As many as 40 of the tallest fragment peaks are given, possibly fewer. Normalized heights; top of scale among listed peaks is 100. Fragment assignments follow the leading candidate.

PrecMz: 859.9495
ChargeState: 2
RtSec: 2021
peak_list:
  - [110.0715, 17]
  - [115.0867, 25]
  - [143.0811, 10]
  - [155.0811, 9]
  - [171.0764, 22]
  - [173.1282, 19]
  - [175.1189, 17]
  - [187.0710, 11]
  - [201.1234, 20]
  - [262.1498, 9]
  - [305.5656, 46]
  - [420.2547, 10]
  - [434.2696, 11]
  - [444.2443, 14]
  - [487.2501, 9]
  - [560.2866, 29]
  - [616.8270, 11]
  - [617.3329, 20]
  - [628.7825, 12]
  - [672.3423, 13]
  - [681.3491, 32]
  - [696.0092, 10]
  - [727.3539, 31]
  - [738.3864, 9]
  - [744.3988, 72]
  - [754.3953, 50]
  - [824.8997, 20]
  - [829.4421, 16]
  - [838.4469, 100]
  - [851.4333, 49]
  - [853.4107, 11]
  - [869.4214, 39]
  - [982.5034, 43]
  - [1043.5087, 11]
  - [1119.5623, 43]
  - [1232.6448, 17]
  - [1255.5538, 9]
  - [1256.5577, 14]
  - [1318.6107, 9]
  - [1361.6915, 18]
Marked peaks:
175.1189: y_1 +R
262.1498: y_2 +S
617.3329: y_5 +NQI
754.3953: y_6 +H
869.4214: y_7 +D
982.5034: y_8 +L
1119.5623: y_9 +H
560.2866: y_9^2+
1232.6448: y_10 +L
616.8270: y_10^2+
1361.6915: y_11 +E
681.3491: y_11^2+
201.1234: b_2 +SL
487.2501: b_4 +R(cit)E
672.3423: y_11-H2O^2+
173.1282: a_2
851.4333: precursor-NH3^2+
110.0715: imm H
Hits:
- SLR(cit)ELHLDHNQISR - 90%
Calculated mass: 1717.8860 Da; Explained intensity: 48%; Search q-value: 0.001; Source protein: Fibromodulin (Fmod, P50608); Organism: Mus musculus; Measured neutral mass: 1717.884 Da

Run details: Origin (species): Mus musculus. Proteins were cut into peptides with trypsin. Fragmented by HCD.